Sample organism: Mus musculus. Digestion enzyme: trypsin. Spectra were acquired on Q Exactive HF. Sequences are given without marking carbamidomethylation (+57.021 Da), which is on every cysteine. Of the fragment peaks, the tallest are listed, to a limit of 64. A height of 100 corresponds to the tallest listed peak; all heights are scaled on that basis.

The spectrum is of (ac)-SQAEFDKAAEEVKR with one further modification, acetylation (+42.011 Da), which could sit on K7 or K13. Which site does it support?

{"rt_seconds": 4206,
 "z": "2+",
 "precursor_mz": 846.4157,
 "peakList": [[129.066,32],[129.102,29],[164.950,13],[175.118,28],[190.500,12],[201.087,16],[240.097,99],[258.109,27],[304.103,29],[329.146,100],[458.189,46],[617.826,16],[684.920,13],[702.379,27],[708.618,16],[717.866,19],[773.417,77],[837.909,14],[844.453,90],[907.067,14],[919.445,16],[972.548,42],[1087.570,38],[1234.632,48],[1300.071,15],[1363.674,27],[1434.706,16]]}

The modified site is K13, giving (ac)-SQAEFDKAAEEVK(ac)R. The evidence from y5 at 702.379, y6 at 773.417 and y7 at 844.453 fits K13 and not K7.

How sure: near certain, 99%
Marked peaks: 175.118 is y1, 201.087 is int. AE, 240.097 is b2-H2O, 258.109 is b2, 329.146 is b3, 458.189 is b4, 617.826 is y10²⁺, 702.379 is y5, 717.866 is y12²⁺, 773.417 is y6, 837.909 is prec-NH3²⁺, 844.453 is y7, 972.548 is y8, 1087.570 is y9, 1363.674 is y11